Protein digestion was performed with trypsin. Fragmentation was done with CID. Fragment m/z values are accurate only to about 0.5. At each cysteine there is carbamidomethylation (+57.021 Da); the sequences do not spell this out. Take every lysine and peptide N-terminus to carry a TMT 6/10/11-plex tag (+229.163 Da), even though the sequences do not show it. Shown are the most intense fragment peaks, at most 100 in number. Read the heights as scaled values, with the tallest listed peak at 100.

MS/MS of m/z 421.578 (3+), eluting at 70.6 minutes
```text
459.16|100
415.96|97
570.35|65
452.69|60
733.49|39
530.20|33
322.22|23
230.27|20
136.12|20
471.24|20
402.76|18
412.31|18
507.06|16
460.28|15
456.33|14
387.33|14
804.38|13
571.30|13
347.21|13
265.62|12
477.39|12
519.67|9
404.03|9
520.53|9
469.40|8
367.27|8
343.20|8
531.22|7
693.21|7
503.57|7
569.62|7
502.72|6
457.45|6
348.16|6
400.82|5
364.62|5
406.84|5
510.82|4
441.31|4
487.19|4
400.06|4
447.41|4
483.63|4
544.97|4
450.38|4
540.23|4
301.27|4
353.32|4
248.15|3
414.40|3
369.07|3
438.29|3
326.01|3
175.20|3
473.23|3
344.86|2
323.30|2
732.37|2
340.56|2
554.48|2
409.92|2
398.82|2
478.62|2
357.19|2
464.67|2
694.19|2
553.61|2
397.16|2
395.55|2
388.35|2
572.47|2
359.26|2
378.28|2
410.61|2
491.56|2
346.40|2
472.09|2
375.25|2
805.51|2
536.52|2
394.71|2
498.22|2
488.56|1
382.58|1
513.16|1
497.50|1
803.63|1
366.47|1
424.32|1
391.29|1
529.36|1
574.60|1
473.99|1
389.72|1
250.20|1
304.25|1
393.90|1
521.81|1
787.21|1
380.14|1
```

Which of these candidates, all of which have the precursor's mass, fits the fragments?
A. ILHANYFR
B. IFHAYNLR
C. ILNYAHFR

Best fit: C

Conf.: 99%
Fragment assignments: 136.12 = imm Y, 175.20 = y1, 230.27 = y3++, 265.62 = y4++, 322.22 = y2, 343.20 = b1, 347.21 = y5++, 367.27 = b4++, 402.76 = b5++, 404.03 = y6++, 415.96 = precursor-H2O+++, 438.29 = b2-H2O, 456.33 = b2, 457.45 = b2 isotope, 459.16 = y3, 460.28 = y3 isotope, 471.24 = b6++, 530.20 = y4, 531.22 = y4 isotope, 544.97 = b7++, 570.35 = b3, 571.30 = b3 isotope, 693.21 = y5, 694.19 = y5 isotope, 733.49 = b4, 804.38 = b5, 805.51 = b5 isotope